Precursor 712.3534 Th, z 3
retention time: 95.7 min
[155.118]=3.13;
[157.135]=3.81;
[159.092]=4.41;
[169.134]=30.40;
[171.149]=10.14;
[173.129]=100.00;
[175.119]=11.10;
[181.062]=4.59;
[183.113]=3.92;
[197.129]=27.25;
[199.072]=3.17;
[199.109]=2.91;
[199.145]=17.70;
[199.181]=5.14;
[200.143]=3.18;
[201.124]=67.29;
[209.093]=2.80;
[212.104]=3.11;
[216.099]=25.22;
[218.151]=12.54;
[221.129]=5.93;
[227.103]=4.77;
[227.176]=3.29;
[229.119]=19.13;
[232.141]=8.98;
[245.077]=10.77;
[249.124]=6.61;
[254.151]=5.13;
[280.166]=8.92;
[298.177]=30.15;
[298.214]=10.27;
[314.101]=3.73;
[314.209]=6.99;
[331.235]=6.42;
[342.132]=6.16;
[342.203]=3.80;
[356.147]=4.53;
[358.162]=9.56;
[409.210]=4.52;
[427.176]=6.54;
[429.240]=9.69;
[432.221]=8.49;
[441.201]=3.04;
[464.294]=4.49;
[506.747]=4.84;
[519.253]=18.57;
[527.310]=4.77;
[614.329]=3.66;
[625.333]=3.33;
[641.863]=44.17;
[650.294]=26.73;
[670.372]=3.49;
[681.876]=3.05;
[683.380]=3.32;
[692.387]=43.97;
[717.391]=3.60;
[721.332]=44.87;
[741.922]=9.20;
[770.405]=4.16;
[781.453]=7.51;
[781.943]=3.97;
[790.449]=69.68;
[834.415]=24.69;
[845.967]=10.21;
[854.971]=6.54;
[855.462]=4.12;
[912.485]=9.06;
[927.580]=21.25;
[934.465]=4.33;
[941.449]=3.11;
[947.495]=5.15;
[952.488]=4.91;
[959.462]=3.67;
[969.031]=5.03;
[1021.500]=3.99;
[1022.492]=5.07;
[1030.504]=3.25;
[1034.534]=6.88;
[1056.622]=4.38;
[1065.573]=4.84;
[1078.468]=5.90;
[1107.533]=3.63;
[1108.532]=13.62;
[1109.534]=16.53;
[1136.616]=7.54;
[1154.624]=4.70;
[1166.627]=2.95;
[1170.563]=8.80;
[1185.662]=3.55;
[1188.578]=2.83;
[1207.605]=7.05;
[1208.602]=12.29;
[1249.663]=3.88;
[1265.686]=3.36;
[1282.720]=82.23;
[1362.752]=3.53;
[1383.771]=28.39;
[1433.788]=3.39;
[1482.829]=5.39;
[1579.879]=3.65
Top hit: VVVMGQGSGGSAASLLAMSAEGR
Probability: 90%
PTMs: none; Molecular formula: C87H151N27O31S2; Precursor error: -5.9 ppm; Intensity explained: 18%; Taxon: Bombyx mori; Order taken from the database: M4-Q6, G7-S11, A20-E21
Fragment ions: 721.332 (y7) | 650.294 (y6) | 834.415 (y8) | 519.253 (y5) | 199.145 (b2) | 175.119 (y1) | 298.214 (b3) | 171.149 (a2) | 232.141 (y2) | 1170.563 (b14-H2O) | 432.221 (y4) | 1034.534 (y10) | 947.495 (y9) | 959.462 (b11) | 614.329 (b6) | 1030.504 (b12) | 941.449 (b11-H2O) | 1188.578 (b14)
Probably mixed in: SLLDEPVTPEEPRPFVLAK, charge 3, m/z 713.06; its peaks: 201.124 (b2) | 218.151 (y2) | 314.209 (b3) | 331.235 (y3) | 927.580 (y8) | 1056.622 (y9) | 1185.662 (y10) | 1282.720 (y11) | 1383.771 (y12) | 1482.829 (y13) | 1579.879 (y14)

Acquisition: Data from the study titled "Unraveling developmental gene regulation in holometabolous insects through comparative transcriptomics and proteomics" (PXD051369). Species: Bombyx mori. Experimental condition: material: whole animal; time: pupa, day 3 post-pupation; stage: pupa. The peptides result from digestion with trypsin. The spectra come from Orbitrap Exploris 480, and fragmentation was by HCD.